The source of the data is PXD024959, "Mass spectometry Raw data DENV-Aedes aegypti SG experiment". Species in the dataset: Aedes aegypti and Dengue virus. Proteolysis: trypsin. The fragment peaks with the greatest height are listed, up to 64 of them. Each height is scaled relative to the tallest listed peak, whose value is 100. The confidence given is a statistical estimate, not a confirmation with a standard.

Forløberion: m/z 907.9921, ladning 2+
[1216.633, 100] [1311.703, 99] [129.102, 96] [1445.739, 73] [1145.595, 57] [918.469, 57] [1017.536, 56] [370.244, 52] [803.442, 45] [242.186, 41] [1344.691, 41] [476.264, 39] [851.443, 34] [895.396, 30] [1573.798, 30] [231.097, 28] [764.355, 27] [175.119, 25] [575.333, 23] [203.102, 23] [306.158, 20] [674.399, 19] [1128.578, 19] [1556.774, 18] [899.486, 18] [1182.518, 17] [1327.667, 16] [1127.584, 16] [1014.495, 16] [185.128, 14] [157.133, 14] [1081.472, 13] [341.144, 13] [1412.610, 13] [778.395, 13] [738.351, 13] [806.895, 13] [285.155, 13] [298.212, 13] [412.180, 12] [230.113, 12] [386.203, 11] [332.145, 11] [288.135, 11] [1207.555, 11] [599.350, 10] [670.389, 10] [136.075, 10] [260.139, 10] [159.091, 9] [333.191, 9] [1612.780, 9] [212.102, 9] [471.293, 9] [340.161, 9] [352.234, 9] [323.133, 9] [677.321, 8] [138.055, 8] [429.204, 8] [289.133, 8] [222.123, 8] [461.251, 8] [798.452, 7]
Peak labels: y1+ 175.119, y2+ 306.158, y4+ 476.264, y5+ 575.333, y6+ 674.399, y7+ 803.442, y8+ 918.469, y9+ 1017.536, y10+ 1145.595, y11+ 1216.633, y12+ 1344.691, y13+ 1445.739, y14+ 1573.798, y15++ 851.443, b2+ 242.186, b3+ 370.244, b4+ 471.293, b5+ 599.350, b6+ 670.389, b7+ 798.452, y2-NH3+ 289.133, y10-H2O+ 1127.584, y10-NH3+ 1128.578, y12-NH3+ 1327.667, y14-NH3+ 1556.774, y14-H2O++ 778.395, b3-H2O+ 352.234, prec-NH3++ 899.486, int. QT-H2O 212.102, int. QT 230.113
Best match: LKQTQAQVDEVVGIMR (prob. 0.99)
PTMs: none; Molecular formula: C77H135N23O25S; Calculated mass: 1813.9720 Da; Share of listed intensity explained: 59%; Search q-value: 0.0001; Residues the ladder does not order: G13-I14